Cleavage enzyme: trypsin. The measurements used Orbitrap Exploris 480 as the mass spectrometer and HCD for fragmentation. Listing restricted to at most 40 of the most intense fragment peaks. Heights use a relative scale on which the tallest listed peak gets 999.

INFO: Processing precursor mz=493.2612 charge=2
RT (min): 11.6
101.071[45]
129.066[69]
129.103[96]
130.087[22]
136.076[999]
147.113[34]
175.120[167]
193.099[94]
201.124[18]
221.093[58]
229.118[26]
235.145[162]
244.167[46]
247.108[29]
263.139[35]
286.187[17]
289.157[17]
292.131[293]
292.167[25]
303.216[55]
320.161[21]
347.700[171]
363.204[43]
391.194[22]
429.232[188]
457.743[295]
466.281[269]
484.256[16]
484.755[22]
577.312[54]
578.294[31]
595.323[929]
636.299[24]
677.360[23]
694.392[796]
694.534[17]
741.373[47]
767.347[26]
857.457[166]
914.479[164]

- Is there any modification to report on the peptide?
  No, there is none to report.

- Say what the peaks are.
  y1 (175.12), y2 (303.22), y3 (466.28), y4 (595.32), y5 (694.39), y5(2+) (347.70), y6 (857.46), y6(2+) (429.23), y7 (914.48), y7(2+) (457.74), b2 (129.07), b3 (292.13), y2-17 (286.19), y4-18 (577.31), y4-17 (578.29), y4-18(2+) (289.16), y5-17 (677.36), a2 (101.07), precursor-18(2+) (484.26), int GY-28 (193.10), int VE-28 (201.12), int GY (221.09), int VE (229.12), int YV-28 (235.15), int YV (263.14), int YK (292.17), int GYV (320.16), immonium Y (136.08)

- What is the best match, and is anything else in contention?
  AGYVEYKR
Assignment confidence: 0.99
Other candidates: -

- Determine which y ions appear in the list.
  y1, y2, y3, y4, y5, y6 and y7.